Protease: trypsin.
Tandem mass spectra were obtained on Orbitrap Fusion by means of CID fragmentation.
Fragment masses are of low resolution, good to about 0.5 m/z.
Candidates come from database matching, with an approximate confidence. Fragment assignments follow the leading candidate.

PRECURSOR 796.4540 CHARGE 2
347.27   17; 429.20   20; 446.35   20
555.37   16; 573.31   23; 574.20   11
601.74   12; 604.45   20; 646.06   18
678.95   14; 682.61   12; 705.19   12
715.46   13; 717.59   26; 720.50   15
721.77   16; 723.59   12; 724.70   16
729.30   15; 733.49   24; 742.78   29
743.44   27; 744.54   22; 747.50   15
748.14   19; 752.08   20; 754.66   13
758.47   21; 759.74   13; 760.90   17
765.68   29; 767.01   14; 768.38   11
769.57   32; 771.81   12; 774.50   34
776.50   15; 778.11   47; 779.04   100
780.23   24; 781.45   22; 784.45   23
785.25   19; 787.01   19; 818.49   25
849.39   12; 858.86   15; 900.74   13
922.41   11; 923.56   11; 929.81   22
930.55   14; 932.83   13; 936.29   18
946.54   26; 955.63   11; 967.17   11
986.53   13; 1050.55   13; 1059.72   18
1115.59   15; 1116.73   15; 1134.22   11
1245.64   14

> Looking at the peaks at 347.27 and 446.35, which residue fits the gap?
The distance between the peaks is 99.08, which fits the residue mass of valine (V), 99.07.

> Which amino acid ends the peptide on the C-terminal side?
Arginine, symbol R.

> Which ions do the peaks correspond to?
b7 (774.50); y7 or y13²⁺ (717.59); y9 (946.54); y8 (818.49); y6 (604.45); y4 (446.35); y10 (1059.72); y3 (347.27)

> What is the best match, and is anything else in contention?
SALNFLQTLSAVATR, probability 0.98

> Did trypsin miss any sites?
Zero.

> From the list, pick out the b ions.
b7.